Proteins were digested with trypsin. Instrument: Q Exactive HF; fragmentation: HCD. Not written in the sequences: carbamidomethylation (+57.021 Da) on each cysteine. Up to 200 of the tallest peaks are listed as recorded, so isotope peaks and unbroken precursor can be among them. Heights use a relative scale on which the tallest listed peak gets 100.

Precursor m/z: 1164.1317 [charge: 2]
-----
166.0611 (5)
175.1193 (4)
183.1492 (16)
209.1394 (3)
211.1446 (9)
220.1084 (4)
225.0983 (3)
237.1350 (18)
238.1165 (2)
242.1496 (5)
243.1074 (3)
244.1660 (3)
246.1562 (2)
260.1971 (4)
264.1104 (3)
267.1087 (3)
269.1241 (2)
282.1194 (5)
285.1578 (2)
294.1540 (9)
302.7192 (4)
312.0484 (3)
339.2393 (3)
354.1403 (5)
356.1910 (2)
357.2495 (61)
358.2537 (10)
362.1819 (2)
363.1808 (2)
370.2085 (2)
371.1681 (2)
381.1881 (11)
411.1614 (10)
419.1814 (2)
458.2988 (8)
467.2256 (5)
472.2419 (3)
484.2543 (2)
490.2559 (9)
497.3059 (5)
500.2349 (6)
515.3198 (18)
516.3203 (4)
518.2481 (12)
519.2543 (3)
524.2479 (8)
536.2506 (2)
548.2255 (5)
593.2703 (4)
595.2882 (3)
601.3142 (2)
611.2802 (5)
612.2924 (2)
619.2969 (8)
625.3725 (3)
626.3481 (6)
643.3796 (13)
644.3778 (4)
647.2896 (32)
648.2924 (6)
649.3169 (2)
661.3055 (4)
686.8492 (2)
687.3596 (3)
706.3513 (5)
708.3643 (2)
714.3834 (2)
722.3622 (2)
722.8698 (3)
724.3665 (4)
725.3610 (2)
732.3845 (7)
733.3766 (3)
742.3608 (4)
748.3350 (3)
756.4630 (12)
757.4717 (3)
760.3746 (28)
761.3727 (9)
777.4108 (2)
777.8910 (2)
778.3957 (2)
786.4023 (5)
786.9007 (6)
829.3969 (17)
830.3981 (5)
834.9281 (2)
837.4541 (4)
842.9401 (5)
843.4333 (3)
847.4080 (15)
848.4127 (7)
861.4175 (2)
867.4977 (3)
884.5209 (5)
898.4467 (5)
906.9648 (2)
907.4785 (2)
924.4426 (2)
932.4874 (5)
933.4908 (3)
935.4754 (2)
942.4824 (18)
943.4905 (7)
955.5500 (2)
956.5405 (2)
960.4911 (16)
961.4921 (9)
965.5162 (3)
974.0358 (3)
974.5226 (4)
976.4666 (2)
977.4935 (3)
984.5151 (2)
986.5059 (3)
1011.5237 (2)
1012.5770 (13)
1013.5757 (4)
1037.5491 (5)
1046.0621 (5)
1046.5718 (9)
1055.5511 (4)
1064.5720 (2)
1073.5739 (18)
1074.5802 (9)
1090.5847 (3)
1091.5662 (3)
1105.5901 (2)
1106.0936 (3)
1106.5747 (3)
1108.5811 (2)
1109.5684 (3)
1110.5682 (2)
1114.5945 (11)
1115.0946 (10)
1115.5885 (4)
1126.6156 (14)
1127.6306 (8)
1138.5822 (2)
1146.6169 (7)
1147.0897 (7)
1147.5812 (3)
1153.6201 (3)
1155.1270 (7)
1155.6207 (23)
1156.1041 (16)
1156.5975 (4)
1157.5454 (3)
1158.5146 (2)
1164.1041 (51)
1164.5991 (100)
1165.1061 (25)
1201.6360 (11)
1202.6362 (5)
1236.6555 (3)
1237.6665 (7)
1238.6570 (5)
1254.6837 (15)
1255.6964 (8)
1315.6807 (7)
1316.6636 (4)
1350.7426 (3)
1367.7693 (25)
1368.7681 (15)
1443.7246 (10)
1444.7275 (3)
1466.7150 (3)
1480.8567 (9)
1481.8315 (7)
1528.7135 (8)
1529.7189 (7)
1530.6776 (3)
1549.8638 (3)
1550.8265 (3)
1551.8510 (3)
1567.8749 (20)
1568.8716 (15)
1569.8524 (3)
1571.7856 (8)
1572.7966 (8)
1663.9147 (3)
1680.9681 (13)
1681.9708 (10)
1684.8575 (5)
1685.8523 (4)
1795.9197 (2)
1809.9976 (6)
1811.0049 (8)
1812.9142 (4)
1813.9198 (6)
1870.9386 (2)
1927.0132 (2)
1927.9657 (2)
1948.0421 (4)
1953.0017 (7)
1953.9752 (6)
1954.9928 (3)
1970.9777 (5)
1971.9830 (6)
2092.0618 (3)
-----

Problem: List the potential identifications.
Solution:
- VHGSHELSILQNGAQLQGTPIK	0.99

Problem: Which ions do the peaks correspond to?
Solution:
mz,ion
183.1492,internal PI-CO
209.1394,a2
211.1446,internal PI
225.0983,internal SH
237.1350,b2
242.1496,internal LQ
243.1074,internal QN
260.1971,y2
264.1104,internal HGS-H2O
267.1087,internal HE
282.1194,internal HGS
294.1540,b3
339.2393,y3-H2O
354.1403,internal SHE
356.1910,internal LQN
357.2495,y3
358.2537,y3 13C
363.1808,b4-H2O
370.2085,internal QLQ
371.1681,internal QNGA
381.1881,b4
411.1614,internal GSHE
419.1814,internal HGSH
458.2988,y4
467.2256,internal SHEL
490.2559,a5
497.3059,y5-H2O
500.2349,b5-H2O
515.3198,y5
516.3203,y5 13C
518.2481,b5
519.2543,b5 13C
601.3142,b11++
619.2969,a6
625.3725,y6-H2O
626.3481,y6-NH3
643.3796,y6
644.3778,y6 13C
647.2896,b6
648.2924,b6 13C
686.8492,b13++
722.3622,b14++
722.8698,b14++ 13C
732.3845,a7
742.3608,b7-H2O
756.4630,y7
757.4717,y7 13C
760.3746,b7
761.3727,b7 13C
777.8910,b15-NH3++
778.3957,b15-NH3++ 13C
786.4023,b15++
786.9007,b15++ 13C
829.3969,b8-H2O
830.3981,b8-H2O 13C
842.9401,b16++
847.4080,b8
848.4127,b8 13C
867.4977,y8-NH3
884.5209,y8
898.4467,b17-NH3++
906.9648,b17++
935.4754,b18++
942.4824,b9-H2O
943.4905,b9-H2O 13C
955.5500,y9
960.4911,b9
961.4921,b9 13C
965.5162,y18-NH3++
974.0358,y18++
977.4935,b19-NH3++
1012.5770,y10
1013.5757,y10 13C
1037.5491,y20-NH3++
1046.0621,y20++
1046.5718,y20++ 13C
1055.5511,b10-H2O
1073.5739,b10
1074.5802,b10 13C
1105.5901,y21-H2O++
1106.0936,y21-H2O++ 13C
1114.5945,y21++
1115.0946,y21++ 13C
1115.5885,y21++ 13C2
1126.6156,y11
1155.1270,p-H2O++
1155.6207,p-NH3++
1201.6360,b11
1202.6362,b11 13C
1236.6555,y12-H2O
1237.6665,y12-NH3
1254.6837,y12
1255.6964,y12 13C
1315.6807,b12
1350.7426,y13-NH3
1367.7693,y13
1368.7681,y13 13C
1443.7246,b14
1444.7275,b14 13C
1480.8567,y14
1549.8638,y15-H2O
1567.8749,y15
1568.8716,y15 13C
1571.7856,b15
1572.7966,b15 13C
1680.9681,y16
1681.9708,y16 13C
1684.8575,b16
1685.8523,b16 13C
1795.9197,b17-NH3
1809.9976,y17
1811.0049,y17 13C
1812.9142,b17
1813.9198,b17 13C
1953.0017,b19-H2O
1953.9752,b19-NH3
1954.9928,b19-NH3 13C

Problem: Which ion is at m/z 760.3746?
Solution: The peak at m/z 760.3746 comes from b7, that is, the first 7 residues (VHGSHEL), charge 1+.

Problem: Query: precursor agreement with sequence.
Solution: Taking 1164.1269 as the calculated m/z, the error equals +4.1 ppm.

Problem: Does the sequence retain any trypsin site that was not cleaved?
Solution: Count: 0.

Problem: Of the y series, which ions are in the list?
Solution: y2, y3, y4, y5, y6, y7, y8, y9, y10, y11, y12, y13, y14, y15, y16, y17, y18, y20 and y21.